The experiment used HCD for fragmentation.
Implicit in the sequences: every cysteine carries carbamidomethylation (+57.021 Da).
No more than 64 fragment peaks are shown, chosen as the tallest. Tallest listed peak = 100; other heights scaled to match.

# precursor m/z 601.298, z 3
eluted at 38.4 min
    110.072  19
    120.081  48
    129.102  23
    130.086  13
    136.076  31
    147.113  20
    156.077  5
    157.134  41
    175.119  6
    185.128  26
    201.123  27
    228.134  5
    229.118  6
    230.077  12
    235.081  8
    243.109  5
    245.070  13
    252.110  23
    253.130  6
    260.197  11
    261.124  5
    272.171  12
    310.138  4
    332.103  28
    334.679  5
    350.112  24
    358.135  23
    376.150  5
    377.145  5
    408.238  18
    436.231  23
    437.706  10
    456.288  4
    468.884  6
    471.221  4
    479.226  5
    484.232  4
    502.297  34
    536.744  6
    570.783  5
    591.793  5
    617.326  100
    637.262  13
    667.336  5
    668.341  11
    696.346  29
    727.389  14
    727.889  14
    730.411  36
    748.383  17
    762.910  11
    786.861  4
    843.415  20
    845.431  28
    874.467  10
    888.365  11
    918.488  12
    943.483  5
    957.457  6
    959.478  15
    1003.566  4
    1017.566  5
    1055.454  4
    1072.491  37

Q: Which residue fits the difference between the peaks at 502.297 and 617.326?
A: They sit 115.029 apart, and that matches aspartate (D) (residue mass 115.027).

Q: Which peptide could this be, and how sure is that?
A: {"ALNHPYFNDLDNQIK": "99%"}

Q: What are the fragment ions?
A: [(110.072, "imm H"), (120.081, "imm F"), (129.102, "y1-H2O+"), (130.086, "y1-NH3+"), (136.076, "imm Y"), (147.113, "y1+"), (157.134, "a2+"), (185.128, "b2+"), (201.123, "internal-DL-CO"), (228.134, "internal-LN"), (229.118, "internal-DL"), (230.077, "internal-ND"), (243.109, "internal-NQ"), (252.110, "internal-NH"), (260.197, "y2+"), (261.124, "internal-PY"), (358.135, "internal-DNQ"), (377.145, "internal-FND"), (408.238, "a4+"), (436.231, "b4+"), (471.221, "internal-LDNQ"), (502.297, "y4+"), (536.744, "b9++"), (617.326, "y5+"), (637.262, "internal-PYFND"), (696.346, "b6+"), (730.411, "y6+"), (843.415, "b7+"), (845.431, "y7+"), (957.457, "b8+"), (959.478, "y8+"), (1055.454, "b9-NH3+"), (1072.491, "b9+")]